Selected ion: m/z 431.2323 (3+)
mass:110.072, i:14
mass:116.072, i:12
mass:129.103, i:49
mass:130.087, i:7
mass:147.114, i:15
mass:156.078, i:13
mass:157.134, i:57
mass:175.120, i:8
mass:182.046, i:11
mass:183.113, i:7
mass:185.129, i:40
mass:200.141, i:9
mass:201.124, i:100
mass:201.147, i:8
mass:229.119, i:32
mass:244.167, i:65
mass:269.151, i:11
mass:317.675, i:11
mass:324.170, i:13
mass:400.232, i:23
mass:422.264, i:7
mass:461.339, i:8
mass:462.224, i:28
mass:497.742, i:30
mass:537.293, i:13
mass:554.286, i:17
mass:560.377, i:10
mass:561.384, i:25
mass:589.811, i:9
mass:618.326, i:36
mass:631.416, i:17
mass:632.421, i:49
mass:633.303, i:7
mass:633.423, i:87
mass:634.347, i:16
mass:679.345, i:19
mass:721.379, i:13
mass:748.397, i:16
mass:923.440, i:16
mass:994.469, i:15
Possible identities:
- LALASDSPHGPAR [confident, 99%]
Modified residues: none
Formula: C55H90N18O18
Calculated monoisotopic mass: 1290.6680 Da
Error: +5.4 ppm
Bond coverage: 8 of 12
Stretches of unproven order: L1-A2, S5-D6, G10-A12
Annotation: 110.072 imm. H, 157.134 a(2), 175.120 y(1), 185.129 b(2), 269.151 y(5)^2+, 317.675 y(6)^2+, 400.232 y(4), 462.224 y(9)^2+, 497.742 y(10)^2+, 537.293 y(5), 554.286 y(11)^2+, 634.347 y(6), 721.379 y(7), 923.440 y(9), 994.469 y(10)

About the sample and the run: Organism(s): Acididesulfobacillus acetoxydans. Experimental condition: strain: DSM 29876; material: cells; medium: anoxic basal medium with glycerol and yeast extract; time: mid-exponential phase; treatment: nitrate as electron acceptor (20 mM nitrate). The digestion used trypsin. Instrument: Orbitrap Exploris 480, HCD.